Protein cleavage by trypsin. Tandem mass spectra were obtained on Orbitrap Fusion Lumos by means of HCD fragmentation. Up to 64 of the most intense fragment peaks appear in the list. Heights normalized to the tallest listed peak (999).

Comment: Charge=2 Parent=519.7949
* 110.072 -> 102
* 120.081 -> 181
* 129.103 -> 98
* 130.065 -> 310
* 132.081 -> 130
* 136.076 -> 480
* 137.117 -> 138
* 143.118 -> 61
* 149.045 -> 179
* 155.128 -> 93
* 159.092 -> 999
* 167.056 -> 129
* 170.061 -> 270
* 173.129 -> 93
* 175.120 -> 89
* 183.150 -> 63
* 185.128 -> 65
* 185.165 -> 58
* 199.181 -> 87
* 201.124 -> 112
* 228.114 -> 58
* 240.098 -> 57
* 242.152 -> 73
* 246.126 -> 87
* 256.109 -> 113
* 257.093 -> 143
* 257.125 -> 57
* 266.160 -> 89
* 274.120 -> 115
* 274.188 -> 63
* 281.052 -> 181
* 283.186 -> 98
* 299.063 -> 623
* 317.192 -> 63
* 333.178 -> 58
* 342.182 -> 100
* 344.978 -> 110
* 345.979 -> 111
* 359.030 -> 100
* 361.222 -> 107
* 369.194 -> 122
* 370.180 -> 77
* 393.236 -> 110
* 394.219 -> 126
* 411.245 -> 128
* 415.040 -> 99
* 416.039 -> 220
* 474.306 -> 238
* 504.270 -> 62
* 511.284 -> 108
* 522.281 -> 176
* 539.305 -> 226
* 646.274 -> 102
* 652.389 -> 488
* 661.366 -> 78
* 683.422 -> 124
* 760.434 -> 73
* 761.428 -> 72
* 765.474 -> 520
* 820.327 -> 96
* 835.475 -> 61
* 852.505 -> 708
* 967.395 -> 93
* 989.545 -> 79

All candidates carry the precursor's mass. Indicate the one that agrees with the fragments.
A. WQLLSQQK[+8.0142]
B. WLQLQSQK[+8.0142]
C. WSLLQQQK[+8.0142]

(C)

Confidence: 0.99
What each peak is: 137.12 -> y1-H2O | 155.13 -> y1 | 159.09 -> W immonium | 173.13 -> int SL-CO | 201.12 -> int SL | 242.15 -> int LQ | 246.13 -> a2 | 256.11 -> b2-H2O | 257.13 -> int QQ | 266.16 -> y2-NH3 | 274.12 -> b2 | 283.19 -> y2 | 369.19 -> b3-H2O | 393.24 -> y3-H2O | 394.22 -> y3-NH3 | 411.25 -> y3 | 511.28 -> prec-NH3(2+) | 522.28 -> y4-NH3 | 539.31 -> y4 | 652.39 -> y5 | 765.47 -> y6 | 835.48 -> y7-NH3 | 852.51 -> y7